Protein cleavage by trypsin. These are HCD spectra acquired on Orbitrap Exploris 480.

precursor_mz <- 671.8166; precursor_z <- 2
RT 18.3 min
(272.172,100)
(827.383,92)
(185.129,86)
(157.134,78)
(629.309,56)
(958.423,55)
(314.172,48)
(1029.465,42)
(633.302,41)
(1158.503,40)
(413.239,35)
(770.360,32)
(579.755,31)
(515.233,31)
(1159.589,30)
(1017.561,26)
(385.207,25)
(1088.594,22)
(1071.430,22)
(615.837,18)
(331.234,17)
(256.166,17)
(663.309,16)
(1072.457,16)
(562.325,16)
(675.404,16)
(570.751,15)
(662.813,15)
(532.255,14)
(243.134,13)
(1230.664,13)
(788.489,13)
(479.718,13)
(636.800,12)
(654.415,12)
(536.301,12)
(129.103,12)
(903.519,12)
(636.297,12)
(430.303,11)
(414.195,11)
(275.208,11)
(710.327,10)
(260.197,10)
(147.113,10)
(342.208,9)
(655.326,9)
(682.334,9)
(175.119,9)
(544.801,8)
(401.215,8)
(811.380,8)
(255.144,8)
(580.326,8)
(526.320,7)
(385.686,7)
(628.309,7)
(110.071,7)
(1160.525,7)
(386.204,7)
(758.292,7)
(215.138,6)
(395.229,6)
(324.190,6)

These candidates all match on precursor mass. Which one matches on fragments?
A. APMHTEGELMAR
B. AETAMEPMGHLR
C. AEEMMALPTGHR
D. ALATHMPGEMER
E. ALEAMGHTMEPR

Best fit: E

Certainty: 99%
Ion assignments: 110.071 immonium H; 157.134 a2; 175.119 y1; 185.129 b2; 215.138 internal-LE-28; 243.134 internal-LE; 255.144 y2-17; 272.172 y2; 314.172 b3; 385.207 b4; 385.686 y6^2; 401.215 y3; 414.195 y7^2; 479.718 y8^2; 515.233 y9^2; 532.255 y4; 570.751 y10-18^2; 579.755 y10^2; 633.302 y5; 636.297 y11^2; 636.800 y11^2 M+1; 662.813 prec-18^2; 663.309 prec-17^2; 682.334 a7; 710.327 b7; 770.360 y6; 811.380 b8; 827.383 y7; 958.423 y8; 1029.465 y9; 1158.503 y10